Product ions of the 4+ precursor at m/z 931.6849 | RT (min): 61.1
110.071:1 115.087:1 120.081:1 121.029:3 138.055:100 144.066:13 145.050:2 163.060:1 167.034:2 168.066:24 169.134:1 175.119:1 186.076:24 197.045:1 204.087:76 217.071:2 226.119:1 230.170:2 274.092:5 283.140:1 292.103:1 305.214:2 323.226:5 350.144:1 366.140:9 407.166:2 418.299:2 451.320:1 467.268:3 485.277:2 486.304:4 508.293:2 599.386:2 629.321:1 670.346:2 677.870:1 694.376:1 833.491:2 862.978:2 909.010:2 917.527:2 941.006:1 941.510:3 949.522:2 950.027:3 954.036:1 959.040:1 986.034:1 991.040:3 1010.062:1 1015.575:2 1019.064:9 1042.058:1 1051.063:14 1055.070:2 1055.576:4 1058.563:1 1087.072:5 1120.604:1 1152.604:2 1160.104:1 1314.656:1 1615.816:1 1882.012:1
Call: [+304.2071]-M[+15.9949]IENGSLSFLPTLR, glycosylated (about 1826 Da of glycan, composition uncertain)
Confidence in the match: strong
Other possibilities: none close
Precursor neutral mass: 3722.710 Da
Fragment matches:
ion	m/z
F immonium	120.08
HexNAc fragment	138.06
HexNAc fragment	144.07
HexNAc-2H2O	168.07
y1	175.12
HexNAc-H2O	186.08
HexNAc	204.09
cleaved tag	305.21
HexHexNAc	366.14
y4	486.30
y5	599.39
b3	694.38
y7	833.49
Y0^2	949.52
Y0^2+i	950.03
Y1^2	1051.06
b8	1152.60
Y4^2	1314.66

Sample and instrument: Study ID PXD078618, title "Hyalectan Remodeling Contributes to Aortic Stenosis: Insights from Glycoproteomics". Sampled organism(s): Homo sapiens. Glycoproteomic profiling of human aortic valve leaflets to study extracellular matrix and proteoglycan (hyalectan) remodeling in calcific aortic valve disease. Control valves from transplant donors were compared with noncalcified and calcified regions of diseased valves, multiplexed by TMTpro labelling with a pooled reference channel. Guanidine HCl extracts of valve leaflets; reduction, alkylation, trypsin/LysC digestion, C18 cleanup, TMTpro 16plex labelling, HILIC-Z glycopeptide enrichment into 16 fractions; nanoLC C18 on Orbitrap Ascend with HCD-alt-EThcD. The sample: material: aortic valve leaflet; extract: guanidine HCl extract, glycopeptide enriched (HILIC-Z); multiplexed groups: control valve, noncalcified and calcified regions of diseased valve, pooled reference. The protein sample was treated with trypsin for digestion. Recorded with HCD fragmentation (instrument: Orbitrap Ascend).